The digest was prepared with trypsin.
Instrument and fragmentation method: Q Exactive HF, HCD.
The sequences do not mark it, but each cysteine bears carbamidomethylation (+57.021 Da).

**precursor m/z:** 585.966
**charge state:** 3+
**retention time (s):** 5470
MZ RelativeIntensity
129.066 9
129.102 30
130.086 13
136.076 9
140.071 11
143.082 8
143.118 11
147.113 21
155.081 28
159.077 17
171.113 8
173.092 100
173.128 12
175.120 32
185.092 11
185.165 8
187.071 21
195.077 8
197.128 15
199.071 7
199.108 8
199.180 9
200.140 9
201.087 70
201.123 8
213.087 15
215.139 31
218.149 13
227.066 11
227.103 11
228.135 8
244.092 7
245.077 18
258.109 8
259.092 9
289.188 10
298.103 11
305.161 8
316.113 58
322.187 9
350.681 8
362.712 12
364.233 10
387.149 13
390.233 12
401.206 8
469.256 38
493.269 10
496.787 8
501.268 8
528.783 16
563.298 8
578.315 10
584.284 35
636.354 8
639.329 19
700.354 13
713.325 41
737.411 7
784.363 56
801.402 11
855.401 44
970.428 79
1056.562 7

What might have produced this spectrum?
ETNQQVAALTHQM(+15.99)IR
Estimated confidence: almost certain, 99%
Also possible: none found

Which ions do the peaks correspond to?
175.120 y1
528.783 y9++
213.087 b2-H2O
700.354 y5
801.402 y6
493.269 y8++
578.315 y10++
563.298 y4
496.787 y9-CH4SO++
350.681 y5++
636.354 y5-CH4SO
401.206 y6++
1056.562 y9
Probably mixed in: AEDAAEDFFR, charge 2, m/z 585.76; its peaks: b2 201.087, b3 316.113, y2 322.187, b4 387.149, y3 469.256, y4 584.284, y5 713.325, y6 784.363, y7 855.401, y8 970.428